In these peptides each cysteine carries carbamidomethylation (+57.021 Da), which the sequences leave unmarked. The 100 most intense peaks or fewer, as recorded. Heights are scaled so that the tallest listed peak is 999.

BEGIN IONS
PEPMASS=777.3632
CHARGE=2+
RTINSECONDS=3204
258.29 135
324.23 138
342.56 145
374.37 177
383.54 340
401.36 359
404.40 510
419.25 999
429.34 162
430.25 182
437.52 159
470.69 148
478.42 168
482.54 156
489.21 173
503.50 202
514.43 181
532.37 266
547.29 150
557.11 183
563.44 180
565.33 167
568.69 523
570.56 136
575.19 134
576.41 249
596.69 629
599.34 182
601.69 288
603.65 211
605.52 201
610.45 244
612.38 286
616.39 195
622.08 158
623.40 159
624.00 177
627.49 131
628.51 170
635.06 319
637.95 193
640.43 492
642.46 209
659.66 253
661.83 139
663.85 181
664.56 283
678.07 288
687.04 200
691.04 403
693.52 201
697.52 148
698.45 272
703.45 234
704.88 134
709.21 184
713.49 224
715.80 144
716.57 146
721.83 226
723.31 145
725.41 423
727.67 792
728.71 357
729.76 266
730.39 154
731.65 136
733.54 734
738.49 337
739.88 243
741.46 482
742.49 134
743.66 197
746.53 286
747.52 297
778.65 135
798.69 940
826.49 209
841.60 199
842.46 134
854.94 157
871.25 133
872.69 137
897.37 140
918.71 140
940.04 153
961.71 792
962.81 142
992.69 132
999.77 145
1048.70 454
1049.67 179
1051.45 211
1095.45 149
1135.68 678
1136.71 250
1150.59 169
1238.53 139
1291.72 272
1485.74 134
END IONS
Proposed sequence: (fo)-FNESSYASHVSAVK
Confidence: tentative
Observed mass: 1552.712 Da
Matched peaks: 419.25 is b(3)+, 798.69 is y(8)+, 727.67 is y(7)+, 961.71 is y(9)+, 1135.68 is y(11)+, 568.69 is y(11)++, 404.40 is y(4)+, 640.43 is y(6)+, 1048.70 is y(10)+, 401.36 is b(3)-H2O+, 728.71 is y(7)+ 13C, 738.49 is b(6)-H2O+, 1291.72 is b(12)-NH3+, 1136.71 is y(11)+ 13C, 576.41 is b(5)-NH3+, 1051.45 is b(9)+, 503.50 is y(5)+, 1049.67 is y(10)+ 13C, 489.21 is b(4)-NH3+, 1150.59 is b(10)+, 478.42 is a(4)+, 565.33 is a(5)+, 962.81 is y(9)+ 13C, 897.37 is b(8)-NH3+

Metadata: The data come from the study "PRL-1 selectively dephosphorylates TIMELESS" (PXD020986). organism=Drosophila melanogaster. Sample details: strain: S2; material: cells, immunoprecipitated gel band. Peptides were generated by digestion with trypsin. The measurements used LTQ Orbitrap Elite as the mass spectrometer and CID for fragmentation. Low-resolution MS/MS; allow 0.5 m/z on fragment masses.